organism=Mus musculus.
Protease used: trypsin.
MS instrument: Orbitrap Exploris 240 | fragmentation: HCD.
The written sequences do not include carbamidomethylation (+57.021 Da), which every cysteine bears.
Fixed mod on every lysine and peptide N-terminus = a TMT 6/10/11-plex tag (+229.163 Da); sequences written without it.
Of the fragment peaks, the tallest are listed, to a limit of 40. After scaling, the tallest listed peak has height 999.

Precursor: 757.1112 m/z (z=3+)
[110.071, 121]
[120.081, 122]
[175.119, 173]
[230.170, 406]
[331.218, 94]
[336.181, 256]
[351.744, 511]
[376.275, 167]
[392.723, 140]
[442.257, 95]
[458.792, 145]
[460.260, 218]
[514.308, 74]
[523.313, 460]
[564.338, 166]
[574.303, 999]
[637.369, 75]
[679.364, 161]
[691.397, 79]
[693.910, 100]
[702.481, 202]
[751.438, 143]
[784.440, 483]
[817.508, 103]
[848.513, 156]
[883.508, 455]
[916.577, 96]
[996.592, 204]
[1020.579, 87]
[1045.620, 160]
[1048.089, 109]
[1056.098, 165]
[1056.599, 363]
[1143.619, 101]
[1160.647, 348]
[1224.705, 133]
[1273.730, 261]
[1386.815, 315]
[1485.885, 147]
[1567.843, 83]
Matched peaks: 175.119 is y1 +R; 702.481 is y4 +KIG; 351.744 is y4++; 817.508 is y5 +D; 916.577 is y6 +V; 458.792 is y6++; 1045.620 is y7 +E; 523.313 is y7++; 1160.647 is y8 +D; 1273.730 is y9 +I; 637.369 is y9++; 1386.815 is y10 +L; 693.910 is y10++; 1485.885 is y11 +V; 848.513 is y13++ +PL; 331.218 is b1 +T; 460.260 is b2 +E; 574.303 is b3 +N; 784.440 is b5 +PL; 883.508 is b6 +V; 996.592 is b7 +L; 1224.705 is b9 +ID; 1567.843 is b12 +EVD; 514.308 is y7-H2O++; 1143.619 is y8-NH3; 751.438 is p-NH3+++; 230.170 is whole tag
Candidates:
  TENPLVLIDEVDKIGR: 0.99
Modifications: only the fixed ones
Chemical formula: C95[13C]8H175N23[15N]2O31
Theoretical neutral mass: 2268.3095 Da
Precursor error: +1.0 ppm
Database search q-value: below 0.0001
Source protein: Lon protease homolog, mitochondrial (Lonp1, Q8CGK3)
Neutral mass: 2268.312 Da